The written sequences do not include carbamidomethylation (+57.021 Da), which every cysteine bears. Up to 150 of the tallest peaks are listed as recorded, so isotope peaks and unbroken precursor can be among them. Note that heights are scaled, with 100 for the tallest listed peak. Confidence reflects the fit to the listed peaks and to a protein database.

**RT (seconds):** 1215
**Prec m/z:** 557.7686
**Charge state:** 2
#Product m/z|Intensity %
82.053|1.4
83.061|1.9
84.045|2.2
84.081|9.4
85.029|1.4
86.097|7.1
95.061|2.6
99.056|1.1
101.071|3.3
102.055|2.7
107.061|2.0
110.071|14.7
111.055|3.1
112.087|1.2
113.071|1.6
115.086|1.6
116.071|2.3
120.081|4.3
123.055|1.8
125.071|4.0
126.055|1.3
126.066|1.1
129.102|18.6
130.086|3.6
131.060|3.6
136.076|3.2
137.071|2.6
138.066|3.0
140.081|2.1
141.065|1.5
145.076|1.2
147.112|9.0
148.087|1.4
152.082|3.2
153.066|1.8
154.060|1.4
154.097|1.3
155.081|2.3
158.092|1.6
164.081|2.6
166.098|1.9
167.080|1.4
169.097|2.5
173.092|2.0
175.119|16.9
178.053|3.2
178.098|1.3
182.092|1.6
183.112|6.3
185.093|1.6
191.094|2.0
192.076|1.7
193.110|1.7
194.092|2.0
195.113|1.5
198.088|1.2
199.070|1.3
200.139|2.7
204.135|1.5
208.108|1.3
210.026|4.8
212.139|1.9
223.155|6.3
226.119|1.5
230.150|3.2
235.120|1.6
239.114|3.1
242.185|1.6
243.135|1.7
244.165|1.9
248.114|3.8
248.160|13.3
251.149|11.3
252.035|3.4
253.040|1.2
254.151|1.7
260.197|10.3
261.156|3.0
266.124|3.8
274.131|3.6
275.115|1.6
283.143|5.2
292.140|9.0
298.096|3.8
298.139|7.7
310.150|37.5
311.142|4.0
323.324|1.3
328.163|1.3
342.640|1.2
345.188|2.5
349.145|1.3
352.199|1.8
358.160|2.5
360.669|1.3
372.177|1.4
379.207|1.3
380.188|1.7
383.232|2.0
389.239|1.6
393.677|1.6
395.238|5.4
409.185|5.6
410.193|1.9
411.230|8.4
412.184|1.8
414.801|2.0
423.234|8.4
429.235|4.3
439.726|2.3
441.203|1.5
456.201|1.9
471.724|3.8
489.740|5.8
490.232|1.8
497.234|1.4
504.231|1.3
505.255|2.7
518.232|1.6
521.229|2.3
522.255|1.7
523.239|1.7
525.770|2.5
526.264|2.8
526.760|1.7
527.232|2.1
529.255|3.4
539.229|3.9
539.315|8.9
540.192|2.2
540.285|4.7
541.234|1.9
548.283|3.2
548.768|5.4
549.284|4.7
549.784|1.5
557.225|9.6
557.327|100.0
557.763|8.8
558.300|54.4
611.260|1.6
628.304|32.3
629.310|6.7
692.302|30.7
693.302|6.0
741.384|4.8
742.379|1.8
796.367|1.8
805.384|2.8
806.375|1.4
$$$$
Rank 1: ATHLPADSM[Oxidation]R
ID confidence: high
Modified residues: oxidation on M9
Mass error: -0.9 ppm
Explained intensity: 29%
Backbone bonds with an ion: 6 of 9
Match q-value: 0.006
Stretches of unproven order: P5-D7, S8-M9
Labelled peaks:
ion	m/z
b3	310.15
y6-CH4SO	628.30
y6	692.30
y1	175.12
imm. H	110.07
b3-H2O	292.14
b4	423.23
imm. L/I	86.10
y6-CH4SO iso1	629.31
y6 iso1	693.30
y3	409.19
a4	395.24
precursor-H2O²⁺	548.77
y7-CH4SO	741.38
y8²⁺	471.72
y7	805.38
y3-CH4SO	345.19
precursor-CH4SO²⁺	525.77
y8-CH4SO²⁺	439.73
b2-H2O	155.08
b2	173.09
internal-THL	352.20
y9²⁺	522.26
y1-NH3	158.09
imm. R-NH3	112.09

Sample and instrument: The sample originates from Mus musculus. The study asks whether glycolipid- and galectin-driven (GL-Lect) endocytosis operates in mouse intestinal enterocytes. Galectins in jejunum enterocyte lysates were enriched with lactose beads and identified by MS. His-tagged galectin-3 bound to jejunum (versus PBS alone) was pulled down with Ni-NTA to identify its binding partners. Jejunum enterocyte lysates (Triton X-100/NP40); lactose-agarose pull-down with on-bead trypsin/LysC digestion, or Gal3-His Ni-NTA pull-down, SDS-PAGE band, in-gel digestion, StageTip desalting; nanoLC-MS/MS on Q Exactive HF-X or Orbitrap Fusion. Experimental condition: strain: C57BL/6; material: jejunum enterocytes. The protein sample was treated with trypsin for digestion. MS2 fragmentation method: HCD.